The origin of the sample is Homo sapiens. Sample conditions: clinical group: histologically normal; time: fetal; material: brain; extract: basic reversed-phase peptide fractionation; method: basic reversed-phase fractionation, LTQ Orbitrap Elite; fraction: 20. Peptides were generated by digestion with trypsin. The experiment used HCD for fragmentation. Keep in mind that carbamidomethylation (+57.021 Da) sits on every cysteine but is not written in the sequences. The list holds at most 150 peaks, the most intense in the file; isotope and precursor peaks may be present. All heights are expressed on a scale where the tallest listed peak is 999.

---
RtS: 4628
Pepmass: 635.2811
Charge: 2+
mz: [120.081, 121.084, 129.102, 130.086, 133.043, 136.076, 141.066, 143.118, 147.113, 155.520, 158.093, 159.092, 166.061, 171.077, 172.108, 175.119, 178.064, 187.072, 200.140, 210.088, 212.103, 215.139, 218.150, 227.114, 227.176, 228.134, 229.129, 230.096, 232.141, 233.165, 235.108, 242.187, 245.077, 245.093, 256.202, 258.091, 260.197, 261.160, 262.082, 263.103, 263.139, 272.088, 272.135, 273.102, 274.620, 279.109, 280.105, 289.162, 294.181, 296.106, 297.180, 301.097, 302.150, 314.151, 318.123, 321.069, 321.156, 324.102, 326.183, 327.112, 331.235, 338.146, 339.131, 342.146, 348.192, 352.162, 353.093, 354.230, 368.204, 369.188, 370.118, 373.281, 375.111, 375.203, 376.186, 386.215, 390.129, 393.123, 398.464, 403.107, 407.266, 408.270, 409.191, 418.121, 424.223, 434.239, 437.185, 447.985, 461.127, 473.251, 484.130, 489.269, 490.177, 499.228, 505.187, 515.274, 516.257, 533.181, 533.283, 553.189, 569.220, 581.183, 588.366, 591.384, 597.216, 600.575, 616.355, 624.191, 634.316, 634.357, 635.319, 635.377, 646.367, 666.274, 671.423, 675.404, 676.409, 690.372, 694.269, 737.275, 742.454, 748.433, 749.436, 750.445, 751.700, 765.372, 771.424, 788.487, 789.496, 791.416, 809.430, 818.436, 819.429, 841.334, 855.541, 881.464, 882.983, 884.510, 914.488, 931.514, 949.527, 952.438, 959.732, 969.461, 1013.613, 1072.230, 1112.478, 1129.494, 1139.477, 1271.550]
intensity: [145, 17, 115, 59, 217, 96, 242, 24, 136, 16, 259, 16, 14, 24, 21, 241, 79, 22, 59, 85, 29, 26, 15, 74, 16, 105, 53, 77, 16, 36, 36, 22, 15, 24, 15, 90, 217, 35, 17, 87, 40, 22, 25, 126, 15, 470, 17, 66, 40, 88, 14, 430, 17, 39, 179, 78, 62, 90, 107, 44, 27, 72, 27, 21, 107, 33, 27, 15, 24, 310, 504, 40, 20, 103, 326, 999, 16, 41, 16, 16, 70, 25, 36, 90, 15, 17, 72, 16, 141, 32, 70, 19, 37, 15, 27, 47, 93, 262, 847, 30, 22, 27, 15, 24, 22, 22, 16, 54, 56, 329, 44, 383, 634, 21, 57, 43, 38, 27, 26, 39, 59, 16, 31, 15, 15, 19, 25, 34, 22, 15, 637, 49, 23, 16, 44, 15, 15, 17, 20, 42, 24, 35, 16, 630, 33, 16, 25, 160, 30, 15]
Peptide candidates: {"[Carbamyl]-PCCYIFPGGR": "99%"}
Mods: carbamylation on the N-terminus; Chemical formula: C55H80N16O15S2; Calculated monoisotopic mass: 1268.5430 Da; Precursor error: +3.6 ppm; Share of listed intensity explained: 52%; Order taken from the database: none
Labelled peaks: imm F at 120.081, imm F isotope at 121.084, imm C(cam) at 133.043, imm Y at 136.076, b(1) at 141.066, y(1)-NH3 at 158.093, y(1) at 175.119, internal PGG at 212.103, y(2) at 232.141, internal IF-CO at 233.165, internal IF at 261.160, y(3)-NH3 at 272.135, a(2) at 273.102, y(3) at 289.162, internal CY-CO at 296.106, b(2) at 301.097, internal FPG at 302.150, internal CC at 321.069, internal CY at 324.102, y(4)-H2O at 368.204, y(4)-NH3 at 369.188, y(4) at 386.215, internal YIF at 424.223, internal CYI at 437.185, b(3) at 461.127, internal CCY at 484.130, y(5)-NH3 at 516.257, y(5) at 533.283, internal CCYI at 597.216, b(4) at 624.191, y(6) at 646.367, b(5) at 737.275, y(7) at 809.430, y(8)-NH3 at 952.438, y(8) at 969.461, y(9) at 1129.494